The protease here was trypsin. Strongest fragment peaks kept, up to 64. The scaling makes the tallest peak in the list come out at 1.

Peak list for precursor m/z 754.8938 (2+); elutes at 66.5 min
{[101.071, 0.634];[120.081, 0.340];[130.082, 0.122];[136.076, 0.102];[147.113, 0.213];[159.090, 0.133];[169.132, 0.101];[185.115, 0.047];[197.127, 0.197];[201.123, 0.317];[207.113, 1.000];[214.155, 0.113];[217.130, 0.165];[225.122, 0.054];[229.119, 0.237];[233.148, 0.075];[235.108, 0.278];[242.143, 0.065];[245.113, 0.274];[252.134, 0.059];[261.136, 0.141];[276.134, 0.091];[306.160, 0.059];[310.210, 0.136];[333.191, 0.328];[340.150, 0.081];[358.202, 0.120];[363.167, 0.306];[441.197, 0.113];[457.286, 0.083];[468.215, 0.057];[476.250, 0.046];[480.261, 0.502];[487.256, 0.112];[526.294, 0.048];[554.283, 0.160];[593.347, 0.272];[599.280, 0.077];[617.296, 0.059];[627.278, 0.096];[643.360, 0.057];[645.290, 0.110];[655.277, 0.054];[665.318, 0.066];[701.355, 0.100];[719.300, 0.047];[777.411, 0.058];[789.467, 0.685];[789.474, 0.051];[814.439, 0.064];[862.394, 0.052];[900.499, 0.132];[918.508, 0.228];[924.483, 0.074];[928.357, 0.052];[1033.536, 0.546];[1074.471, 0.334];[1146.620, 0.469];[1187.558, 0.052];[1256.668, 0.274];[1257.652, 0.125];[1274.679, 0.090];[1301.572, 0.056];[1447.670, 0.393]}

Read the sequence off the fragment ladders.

Precursor at m/z 754.8938 and 2+, hence neutral mass 1507.773 Da.

y series, read from the C-terminus, beginning at water plus a proton (19.018):
y1 147.113: +128.095 = K
y2 333.191: +186.078 = W
y3 480.261: +147.070 = F
y4 593.347: +113.086 = L/I
y6 789.467: +196.120 = a gap that could be P + V
y7 918.508: +129.041 = E
y8 1033.536: +115.028 = D
y9 1146.620: +113.084 = L/I
y10 1274.679: +128.059 = Q
What is left from the last y ion to MH+: 234.10 = a gap that could be A + Y, or F + S, or H + P

b series read N-terminus first; origin at a proton (1.007):
b2 235.108: +234.101 = a gap that could be A + Y, or F + S, or H + P
b3 363.167: +128.059 = Q
b4 476.250: +113.083 = L/I

Result: (234.101 Da)QLDE(196.120 Da)LFWK, incomplete where a mass is shown. L is written for L/I.

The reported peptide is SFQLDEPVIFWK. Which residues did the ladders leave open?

The gap of 234.101 is SF, calculated 234.100.
The gap of 196.120 is PV, calculated 196.121.
The whole peptide comes to 1507.771 Da, against 1507.773 measured.

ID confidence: 99%
What each peak is: 101.07 (imm. Q) | 120.08 (imm. F) | 147.11 (y(1)) | 159.09 (imm. W) | 169.13 (internal PV-CO) | 197.13 (internal PV) | 207.11 (a(2)) | 235.11 (b(2)) | 276.13 (internal FQ) | 333.19 (y(2)) | 363.17 (b(3)) | 441.20 (internal DEPV) | 476.25 (b(4)) | 480.26 (y(3)) | 593.35 (y(4)) | 643.36 (internal PVIFW) | 789.47 (y(6)) | 900.50 (y(7)-H2O) | 918.51 (y(7)) | 1033.54 (y(8)) | 1146.62 (y(9)) | 1256.67 (y(10)-H2O) | 1257.65 (y(10)-NH3) | 1274.68 (y(10))
Another precursor seems to contribute: DLVPFLEPYLPDEERDADK/3 at m/z 754.37, with 229.12 (b(2)) | 814.44 (b(7)) | 862.39 (y(7)) | 1074.47 (y(9)) | 1187.56 (y(10)) | 1447.67 (y(12))